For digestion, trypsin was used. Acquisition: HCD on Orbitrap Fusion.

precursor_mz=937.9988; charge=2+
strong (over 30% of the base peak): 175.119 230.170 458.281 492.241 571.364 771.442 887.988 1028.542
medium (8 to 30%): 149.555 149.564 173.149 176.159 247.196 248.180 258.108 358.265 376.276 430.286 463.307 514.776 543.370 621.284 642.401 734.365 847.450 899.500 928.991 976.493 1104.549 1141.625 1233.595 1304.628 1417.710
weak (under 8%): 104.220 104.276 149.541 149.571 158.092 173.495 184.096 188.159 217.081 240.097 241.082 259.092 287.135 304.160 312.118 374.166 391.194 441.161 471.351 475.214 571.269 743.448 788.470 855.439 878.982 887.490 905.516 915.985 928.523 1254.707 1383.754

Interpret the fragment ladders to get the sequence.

The precursor ion at m/z 937.9988 carries charge 2+, so its neutral mass is 1873.983 Da.

Take water plus a proton (19.018) as the start and read the y series from the C-terminus:
y1 175.119: +156.101 = R
y2 304.160: +129.041 = E
y3 391.194: +87.034 = S
y4 492.241: +101.047 = T
y5 621.284: +129.043 = E
y6 734.365: +113.081 = L/I
y7 847.450: +113.085 = L/I
y8 976.493: +129.043 = E
y9 1104.549: +128.056 = Q
y10 1233.595: +129.046 = E
y11 1304.628: +71.033 = A
y12 1417.710: +113.082 = L/I
The gap from the last y ion to the whole peptide (MH+) is 457.28, which corresponds to possibly D + L/I, or E + V, after taking off the terminal +229.16 (order not shown)

b series | from N-terminus | start H+ (1.007):
b(n) 458.281: +457.274 = possibly D + L/I, or E + V, or M + P, after taking off the terminal +229.16 (order not shown)
b(n) 571.364: +113.083 = L/I
b(n) 642.401: +71.037 = A
b(n) 771.442: +129.041 = E
b(n) 899.500: +128.058 = Q
b(n) 1028.542: +129.042 = E
b(n) 1141.625: +113.083 = L/I
b(n) 1254.707: +113.082 = L/I
b(n) 1383.754: +129.047 = E

Sequence with mass gaps: <457.274>LAEQELLETSER. L is written for L/I.

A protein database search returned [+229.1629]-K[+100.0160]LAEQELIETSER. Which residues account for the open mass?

457.274 = [+229.1629]-K[+100.0160] (calculated 457.274)
The peptide's calculated mass is 1873.984 Da.

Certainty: 90%
Assignments:
- y1+, 175.119
- y2+, 304.160
- y3+, 391.194
- y4+, 492.241
- y5+, 621.284
- y6+, 734.365
- y7+, 847.450
- y8+, 976.493
- y9+, 1104.549
- y10+, 1233.595
- y11+, 1304.628
- y12+, 1417.710
- b1+, 458.281
- b2+, 571.364
- b3+, 642.401
- b4+, 771.442
- b5+, 899.500
- b6+, 1028.542
- b6++, 514.776
- b7+, 1141.625
- b8+, 1254.707
- b9+, 1383.754
- y1-NH3+, 158.092
- y2-NH3+, 287.135
- y3-NH3+, 374.166
- y4-NH3+, 475.214
- a1+, 430.286
- a2+, 543.370
- a4+, 743.448
- precursor-H2O++, 928.991
- SE internal, 217.081
- EQ-H2O internal, 240.097
- EQ internal, 258.108
- whole tag, 230.170